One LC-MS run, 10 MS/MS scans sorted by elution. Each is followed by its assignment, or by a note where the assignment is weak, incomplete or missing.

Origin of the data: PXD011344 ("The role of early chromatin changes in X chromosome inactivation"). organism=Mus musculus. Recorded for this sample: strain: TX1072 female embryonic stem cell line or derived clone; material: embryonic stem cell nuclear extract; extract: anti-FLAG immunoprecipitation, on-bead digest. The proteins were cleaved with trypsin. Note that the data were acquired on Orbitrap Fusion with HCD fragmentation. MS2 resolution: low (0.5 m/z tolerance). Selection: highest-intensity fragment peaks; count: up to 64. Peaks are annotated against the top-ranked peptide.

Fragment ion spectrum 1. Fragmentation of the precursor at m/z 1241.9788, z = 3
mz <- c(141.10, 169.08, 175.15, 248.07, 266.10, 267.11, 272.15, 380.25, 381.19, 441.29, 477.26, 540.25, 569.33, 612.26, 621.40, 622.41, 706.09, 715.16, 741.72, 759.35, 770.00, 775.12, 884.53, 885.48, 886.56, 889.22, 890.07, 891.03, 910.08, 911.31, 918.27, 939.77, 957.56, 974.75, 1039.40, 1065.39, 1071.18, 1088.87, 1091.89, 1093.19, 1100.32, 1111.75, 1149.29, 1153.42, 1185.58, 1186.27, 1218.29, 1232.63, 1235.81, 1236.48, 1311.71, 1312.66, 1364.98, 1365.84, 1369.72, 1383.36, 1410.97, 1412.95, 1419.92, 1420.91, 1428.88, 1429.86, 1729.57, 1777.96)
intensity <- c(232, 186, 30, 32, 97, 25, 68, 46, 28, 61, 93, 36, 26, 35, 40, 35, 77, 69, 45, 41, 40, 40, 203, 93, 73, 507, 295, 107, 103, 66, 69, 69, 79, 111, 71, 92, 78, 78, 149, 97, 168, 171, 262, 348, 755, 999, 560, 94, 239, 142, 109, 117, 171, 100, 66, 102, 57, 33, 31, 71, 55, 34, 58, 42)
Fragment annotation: 1185.58 y33^3 | 1153.42 y32^3 | 1149.29 b22^2 | 141.10 a2 | 884.53 b10 | 169.08 b2 | 1091.89 b21^2 | 1236.48 y11-NH3 | 974.75 b19^2 | 266.10 b3 | 885.48 b10 isotope | 1065.39 y9-H2O | 918.27 b18^2 | 441.29 y3 | 540.25 y4 | 248.07 b3-H2O | 1419.92 y25^2
Candidate sequences:
1) APPPPGKPAAQNVHSEQKLPHDATLGSQQSLVYMK picked at isotope +2 0.55
2) APPPPGKPAAQN[+0.9840]VHSEQKLPHDATLGSQQSLVYMK picked at isotope +1 0.15
Either deamidation, or the instrument picked a heavier isotope.

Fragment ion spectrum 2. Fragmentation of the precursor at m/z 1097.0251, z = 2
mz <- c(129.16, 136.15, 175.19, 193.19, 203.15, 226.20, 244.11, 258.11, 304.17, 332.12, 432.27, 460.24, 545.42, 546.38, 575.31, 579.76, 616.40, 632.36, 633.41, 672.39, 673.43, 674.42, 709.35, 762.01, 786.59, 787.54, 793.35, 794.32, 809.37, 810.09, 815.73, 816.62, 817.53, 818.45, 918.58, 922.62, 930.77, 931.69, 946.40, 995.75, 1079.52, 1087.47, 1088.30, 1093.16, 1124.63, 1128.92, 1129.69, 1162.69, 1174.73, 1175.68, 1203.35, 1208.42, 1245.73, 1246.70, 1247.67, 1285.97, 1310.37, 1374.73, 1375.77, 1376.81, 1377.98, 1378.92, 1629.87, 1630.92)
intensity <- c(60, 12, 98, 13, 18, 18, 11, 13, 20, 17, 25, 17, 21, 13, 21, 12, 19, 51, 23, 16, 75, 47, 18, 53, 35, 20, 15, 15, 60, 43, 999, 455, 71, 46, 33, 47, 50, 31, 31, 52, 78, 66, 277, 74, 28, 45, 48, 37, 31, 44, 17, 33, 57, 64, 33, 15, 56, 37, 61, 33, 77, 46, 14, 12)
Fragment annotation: 815.73 b15-H2O^2 | 1088.30 p-NH3^2 | 175.19 y1 or a2 | 673.43 y6 | 1246.70 y11 | 1375.77 y12 | 995.75 y17^2 | 1175.68 y10 | 786.59 y7 | 918.58 a8 | 1376.81 y12 isotope | 946.40 b8 | 545.42 y4 | 575.31 b5 | 787.54 y7 isotope | 616.40 y5 | 203.15 b2 | 460.24 b4
Candidate sequences:
1) MAEQDNKEAQ[+0.9840]EMIGALKER picked at isotope +1 0.70
2) MAEQDN[+0.9840]KEAQEMIGALKER picked at isotope +1 0.15
3) MAEQDNKEAQEMIGALKER picked at isotope +2 0.05
Either deamidation, or the instrument picked a heavier isotope.
Taxon: Mus musculus

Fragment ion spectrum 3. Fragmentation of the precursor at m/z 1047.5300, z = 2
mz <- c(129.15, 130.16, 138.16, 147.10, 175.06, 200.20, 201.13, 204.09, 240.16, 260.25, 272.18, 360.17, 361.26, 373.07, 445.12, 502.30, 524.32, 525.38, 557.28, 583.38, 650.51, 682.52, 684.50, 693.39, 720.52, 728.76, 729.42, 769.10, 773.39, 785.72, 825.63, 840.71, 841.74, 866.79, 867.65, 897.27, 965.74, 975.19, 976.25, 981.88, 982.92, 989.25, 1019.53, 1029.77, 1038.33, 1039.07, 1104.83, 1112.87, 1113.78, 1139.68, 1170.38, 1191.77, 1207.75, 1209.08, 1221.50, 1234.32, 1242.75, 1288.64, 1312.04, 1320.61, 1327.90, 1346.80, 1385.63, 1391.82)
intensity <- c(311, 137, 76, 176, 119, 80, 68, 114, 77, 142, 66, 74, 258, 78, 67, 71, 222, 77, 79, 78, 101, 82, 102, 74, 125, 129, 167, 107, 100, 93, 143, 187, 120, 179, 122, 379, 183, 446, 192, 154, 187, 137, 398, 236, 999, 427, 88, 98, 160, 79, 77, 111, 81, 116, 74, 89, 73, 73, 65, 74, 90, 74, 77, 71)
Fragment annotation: 1038.33 p-H2O^2 | 129.15 y1-H2O | 361.26 y3 | 524.32 y4 | 982.92 y17^2 | 147.10 y1 | 260.25 y2 | 773.39 b7 | 1207.75 y10 | 557.28 b5-NH3 | 1139.68 b10-NH3 | 525.38 y4 isotope | 1385.63 b12 | 693.39 b12^2 | 1320.61 y11 | 1391.82 y12 | 445.12 b4
Candidate sequences:
1) EAEDEQAINRQTALYTLK picked at isotope +1 0.99
Cleavages seen: 10 of 17
Taxon: Mus musculus
Order not shown by the fragments: A2-D4, E5-Q6, N9-T12, A13-L14

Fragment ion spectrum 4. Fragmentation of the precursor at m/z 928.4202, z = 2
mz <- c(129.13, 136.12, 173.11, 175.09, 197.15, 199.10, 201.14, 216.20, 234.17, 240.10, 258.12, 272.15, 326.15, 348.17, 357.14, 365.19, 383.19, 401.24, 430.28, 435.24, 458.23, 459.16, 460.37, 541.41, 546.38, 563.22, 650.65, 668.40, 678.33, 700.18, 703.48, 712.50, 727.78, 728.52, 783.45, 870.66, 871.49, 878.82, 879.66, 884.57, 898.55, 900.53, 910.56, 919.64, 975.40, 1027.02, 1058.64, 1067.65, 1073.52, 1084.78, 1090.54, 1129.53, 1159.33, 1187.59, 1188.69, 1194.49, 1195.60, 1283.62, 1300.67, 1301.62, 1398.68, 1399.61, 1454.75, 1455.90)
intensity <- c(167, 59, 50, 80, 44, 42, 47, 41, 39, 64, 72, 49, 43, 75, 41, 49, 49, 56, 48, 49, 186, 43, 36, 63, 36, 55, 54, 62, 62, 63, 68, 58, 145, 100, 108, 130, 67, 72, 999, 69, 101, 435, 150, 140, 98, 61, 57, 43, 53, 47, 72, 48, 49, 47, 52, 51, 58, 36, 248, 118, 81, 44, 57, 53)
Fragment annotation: 879.66 p-H3PO4^2 | 1300.67 y12-H3PO4 | 458.23 b4 | 129.13 y1-H2O | 919.64 p-H2O^2 | 783.45 b7 | 975.40 y9-H3PO4 | 1398.68 y12 | 348.17 y3 | 1090.54 y10-H3PO4 | 258.12 b2 | 240.10 b2-H2O | 678.33 y6 | 668.40 b6 | 1195.60 b11-H3PO4 | 563.22 y5 | 1073.52 y9 | 435.24 y4 | 430.28 a4 | 1399.61 y12 isotope | 459.16 b4 isotope | 216.20 y2-H2O | 234.17 y2 | 1283.62 y11-H2O
Candidate sequences:
1) KESLPLDLS[+79.9663]DDQSNSK 0.95
Precursor error: +0.6 ppm
Cleavages seen: 9 of 15
Taxon: Mus musculus
Order not shown by the fragments: K1-E2, S3-L4, P5-L6, L8-D10, S15-K16

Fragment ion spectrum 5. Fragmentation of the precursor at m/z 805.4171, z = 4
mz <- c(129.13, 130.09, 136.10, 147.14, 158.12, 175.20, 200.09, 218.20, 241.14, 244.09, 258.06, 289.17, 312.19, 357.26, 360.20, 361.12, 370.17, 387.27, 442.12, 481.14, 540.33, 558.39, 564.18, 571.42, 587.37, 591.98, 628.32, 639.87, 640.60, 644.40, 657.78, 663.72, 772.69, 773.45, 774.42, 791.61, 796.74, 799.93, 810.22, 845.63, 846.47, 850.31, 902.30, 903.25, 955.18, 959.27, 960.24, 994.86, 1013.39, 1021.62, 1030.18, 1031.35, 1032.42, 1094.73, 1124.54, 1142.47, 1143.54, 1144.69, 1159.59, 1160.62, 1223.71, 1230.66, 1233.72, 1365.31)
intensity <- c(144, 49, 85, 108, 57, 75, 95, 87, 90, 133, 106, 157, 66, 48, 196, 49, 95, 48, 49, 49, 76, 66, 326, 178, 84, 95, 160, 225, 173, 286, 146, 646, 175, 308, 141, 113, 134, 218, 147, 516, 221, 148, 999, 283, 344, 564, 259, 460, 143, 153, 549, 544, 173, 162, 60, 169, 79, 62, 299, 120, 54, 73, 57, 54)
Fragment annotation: 902.30 b15^2 or y9 | 663.72 b17^3 | 959.27 b16^2 | 1030.18 b18^2 | 845.63 b14^2 | 994.86 b17^2 or y27^3 | 564.18 b14^3 | 773.45 y8 | 1159.59 y11 | 644.40 y7 | 639.87 b16^3 | 360.20 y4 | 772.69 b20^3 | 1142.47 y11-NH3 | 289.17 y3 | 129.13 y1-H2O | 774.42 y8 isotope | 1160.62 y11 isotope | 791.61 y16-H2O^2 | 147.14 y1 | 200.09 y2-H2O | 218.20 y2 | 587.37 y6 | 1143.54 y11-NH3 isotope | 1233.72 y23-H2O^2 | 361.12 y4 isotope | 387.27 y8^2
Candidate sequences:
1) VHRLEVEKQQLEEALNAAQEEEGNLAAAK picked at isotope +1 0.75

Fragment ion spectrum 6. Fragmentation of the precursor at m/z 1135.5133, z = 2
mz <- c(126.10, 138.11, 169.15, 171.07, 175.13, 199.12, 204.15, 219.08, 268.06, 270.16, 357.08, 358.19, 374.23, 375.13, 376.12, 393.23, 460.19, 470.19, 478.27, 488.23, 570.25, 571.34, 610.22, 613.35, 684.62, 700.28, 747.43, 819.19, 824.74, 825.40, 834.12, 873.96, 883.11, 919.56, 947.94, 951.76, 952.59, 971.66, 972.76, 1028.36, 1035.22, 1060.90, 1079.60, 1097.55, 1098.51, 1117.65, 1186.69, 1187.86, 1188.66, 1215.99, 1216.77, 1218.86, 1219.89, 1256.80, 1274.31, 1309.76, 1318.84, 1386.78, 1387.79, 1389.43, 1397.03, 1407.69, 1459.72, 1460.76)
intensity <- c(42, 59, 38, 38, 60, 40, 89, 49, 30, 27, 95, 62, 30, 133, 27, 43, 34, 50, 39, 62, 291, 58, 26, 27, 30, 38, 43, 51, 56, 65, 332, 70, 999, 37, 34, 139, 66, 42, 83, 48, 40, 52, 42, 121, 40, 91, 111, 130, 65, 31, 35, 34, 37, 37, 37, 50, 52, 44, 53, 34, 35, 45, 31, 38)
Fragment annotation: 883.11 y18^2 | 834.12 y18-H3PO4^2 | 570.25 y6 | 375.13 b4-H2O | 1187.86 b12-H2O | 1188.66 b12-H2O isotope | 175.13 y1 | 571.34 y6 isotope | 1318.84 b13 | 1309.76 y15-H3PO4 | 219.08 b2 | 1407.69 y15 | 393.23 b4 | 478.27 a5 | 376.12 b4-H2O isotope
Candidate sequences:
1) SMSSIPPYPASSLAGSS[+79.9663]PPGSGR 0.80
2) SMSSIPPYPASSLAGS[+79.9663]SPPGSGR 0.15
Positional isomers that this scan does not fully resolve.
Taxon: Mus musculus

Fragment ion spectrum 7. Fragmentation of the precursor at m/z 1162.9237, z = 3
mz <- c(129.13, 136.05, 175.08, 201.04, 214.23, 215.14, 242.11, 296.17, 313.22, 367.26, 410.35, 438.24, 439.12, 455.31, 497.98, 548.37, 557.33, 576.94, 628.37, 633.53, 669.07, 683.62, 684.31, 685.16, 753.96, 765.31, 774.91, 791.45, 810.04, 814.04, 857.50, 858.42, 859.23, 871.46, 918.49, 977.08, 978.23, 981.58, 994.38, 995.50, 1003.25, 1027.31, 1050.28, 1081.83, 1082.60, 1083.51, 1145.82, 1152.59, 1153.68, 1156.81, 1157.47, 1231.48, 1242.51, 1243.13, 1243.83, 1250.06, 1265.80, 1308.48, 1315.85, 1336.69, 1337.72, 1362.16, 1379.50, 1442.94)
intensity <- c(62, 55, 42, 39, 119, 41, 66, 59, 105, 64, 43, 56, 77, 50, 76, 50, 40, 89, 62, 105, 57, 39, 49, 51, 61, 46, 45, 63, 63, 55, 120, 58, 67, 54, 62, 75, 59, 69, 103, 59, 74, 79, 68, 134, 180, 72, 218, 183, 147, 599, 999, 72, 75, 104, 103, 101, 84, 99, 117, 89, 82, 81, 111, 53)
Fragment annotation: 1156.81 p-H2O^3 | 1152.59 y11 | 1082.60 y30^3 | 1153.68 y11 isotope | 857.50 y8 | 214.23 a2 | 1379.50 b26^2 | 633.53 y12^2 | 313.22 b3 | 994.38 y9 | 1250.06 y23^2 | 1336.69 y13 | 576.94 y11^2 | 1265.80 y12 | 1337.72 y13 isotope | 981.58 b17-H2O^2 | 242.11 b2 | 367.26 b4-NH3 | 753.96 y15^2 | 995.50 y9 isotope | 296.17 b3-NH3 | 858.42 y8 isotope | 669.07 y13^2 | 438.24 b5-NH3 | 1442.94 y26^2 | 455.31 b5 | 548.37 y10^2 | 175.08 y1
Candidate sequences:
1) QLAAAFQEEFTVREDLMGLAIGTHGANIQQAR picked at isotope +1 0.35

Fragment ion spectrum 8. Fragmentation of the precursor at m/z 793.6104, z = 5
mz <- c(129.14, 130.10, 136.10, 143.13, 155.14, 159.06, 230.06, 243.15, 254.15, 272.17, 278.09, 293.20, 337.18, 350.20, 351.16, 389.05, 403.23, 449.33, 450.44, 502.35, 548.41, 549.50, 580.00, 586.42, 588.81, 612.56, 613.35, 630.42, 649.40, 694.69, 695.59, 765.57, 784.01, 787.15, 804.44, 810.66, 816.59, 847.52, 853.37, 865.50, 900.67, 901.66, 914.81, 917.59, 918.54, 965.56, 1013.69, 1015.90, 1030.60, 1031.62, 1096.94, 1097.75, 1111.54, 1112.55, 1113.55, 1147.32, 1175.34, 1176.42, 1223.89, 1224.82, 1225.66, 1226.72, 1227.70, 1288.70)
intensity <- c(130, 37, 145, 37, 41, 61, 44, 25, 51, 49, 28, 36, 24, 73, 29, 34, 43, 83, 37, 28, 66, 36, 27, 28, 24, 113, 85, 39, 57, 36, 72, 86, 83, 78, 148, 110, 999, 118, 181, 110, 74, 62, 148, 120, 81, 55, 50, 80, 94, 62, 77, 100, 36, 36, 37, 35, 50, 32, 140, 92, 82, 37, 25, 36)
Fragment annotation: 816.59 y22^3 | 804.44 y7 | 136.10 Imm-Y | 1223.89 y22^2 | 917.59 y8 | 847.52 b8-H2O | 865.50 b8 | 1030.60 y9 | 449.33 b4 | 784.01 y21^3 | 918.54 y8 isotope | 1015.90 y18^2 | 787.15 y14^2 | 350.20 b3 | 548.41 b5 | 1031.62 y9 isotope | 649.40 b6 | 254.15 y2-H2O | 1175.34 y21^2 | 272.17 y2 | 403.23 y3 | 630.42 y11^2 | 1111.54 b10 | 502.35 y4 | 586.42 y5-NH3 | 580.00 y10^2
Candidate sequences:
1) VIHVVTSEMDNYEPGVYTEKVLEATKLLSNTVMPR picked at isotope +1 0.65

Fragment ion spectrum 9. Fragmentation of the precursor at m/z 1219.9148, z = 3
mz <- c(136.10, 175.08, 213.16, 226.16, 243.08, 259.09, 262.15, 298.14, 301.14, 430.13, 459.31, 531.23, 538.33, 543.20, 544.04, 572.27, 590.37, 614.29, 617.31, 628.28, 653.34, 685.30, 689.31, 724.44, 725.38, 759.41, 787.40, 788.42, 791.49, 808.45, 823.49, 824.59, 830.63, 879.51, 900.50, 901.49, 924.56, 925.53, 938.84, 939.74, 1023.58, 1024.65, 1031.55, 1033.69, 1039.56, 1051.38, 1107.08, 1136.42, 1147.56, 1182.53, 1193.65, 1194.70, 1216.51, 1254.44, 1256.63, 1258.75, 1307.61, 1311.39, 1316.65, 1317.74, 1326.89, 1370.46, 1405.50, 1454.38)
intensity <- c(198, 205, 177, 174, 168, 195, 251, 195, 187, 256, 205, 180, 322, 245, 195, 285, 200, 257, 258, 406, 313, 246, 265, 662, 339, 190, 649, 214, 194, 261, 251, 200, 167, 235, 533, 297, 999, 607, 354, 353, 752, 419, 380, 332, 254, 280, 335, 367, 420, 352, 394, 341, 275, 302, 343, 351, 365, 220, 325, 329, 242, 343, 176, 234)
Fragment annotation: 924.56 y8 | 1023.58 y9 | 724.44 y6 | 787.40 b7 | 900.50 b8 | 1024.65 y9 isotope | 1193.65 y11 | 1031.55 b9 | 1307.61 y12 | 1194.70 y11 isotope | 725.38 y6 isotope | 1317.74 b25^2 | 1316.65 b12 | 538.33 y4 | 653.34 y5 | 901.49 b8 isotope | 617.31 b5 | 823.49 y7 | 262.15 y2 | 788.42 b7 isotope | 175.08 y1 | 136.10 Imm-Y | 759.41 a7
Candidate sequences:
1) RTDEDAVLMDGLTESDTASVNENGLVTVADYISR picked at isotope +1 0.85
Cleavages seen: 15 of 33
Taxon: Mus musculus
Order not shown by the fragments: R1-D5, A6-V7, D10-L12, T13-E22, G24-L25, Y31-I32

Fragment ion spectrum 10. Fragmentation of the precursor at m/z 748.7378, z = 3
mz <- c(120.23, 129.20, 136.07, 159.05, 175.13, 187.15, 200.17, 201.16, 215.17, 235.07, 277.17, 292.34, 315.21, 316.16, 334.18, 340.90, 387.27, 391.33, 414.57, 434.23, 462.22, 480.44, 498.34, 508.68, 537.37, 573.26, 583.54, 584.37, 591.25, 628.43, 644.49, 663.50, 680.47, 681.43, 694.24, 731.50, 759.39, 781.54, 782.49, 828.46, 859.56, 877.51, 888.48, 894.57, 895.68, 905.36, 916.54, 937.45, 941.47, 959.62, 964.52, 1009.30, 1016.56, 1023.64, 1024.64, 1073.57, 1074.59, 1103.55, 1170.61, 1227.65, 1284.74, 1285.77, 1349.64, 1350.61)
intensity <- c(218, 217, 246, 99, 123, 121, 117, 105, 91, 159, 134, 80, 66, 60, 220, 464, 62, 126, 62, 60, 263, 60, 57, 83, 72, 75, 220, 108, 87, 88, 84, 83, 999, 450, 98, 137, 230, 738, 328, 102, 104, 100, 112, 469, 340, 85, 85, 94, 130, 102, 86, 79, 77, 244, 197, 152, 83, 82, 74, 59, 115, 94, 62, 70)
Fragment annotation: 680.47 y6 | 781.54 y7 | 894.57 y8 | 340.90 y6^2 | 681.43 y6 isotope | 895.68 y8 isotope | 462.22 b4 | 1023.64 y9 | 759.39 b7 | 583.54 y5 | 334.18 b3 | 120.23 Imm-F | 1024.64 y9 isotope | 235.07 b2 | 1073.57 b11 | 941.47 b9-H2O | 391.33 y7^2 | 175.13 y1 | 1284.74 y12 | 584.37 y5 isotope | 959.62 b9 | 828.46 b8-H2O | 877.51 y8-NH3 | 1285.77 y12 isotope | 663.50 y6-NH3 | 1074.59 b11 isotope | 508.68 b10^2 | 292.34 y5^2 | 1016.56 b10 | 1170.61 y10 | 537.37 b11^2 | 387.27 y3 | 1349.64 b13 | 434.23 a4 | 480.44 b9^2 | 1227.65 y11
Candidate sequences:
1) M[+15.9949]SVQPTVSLGGFEITPPVVLR picked at isotope +1 0.90
Cleavages seen: 14 of 20
Taxon: Mus musculus
Order not shown by the fragments: M1-S2, P5-V7, S8-L9, P17-V18, V19-L20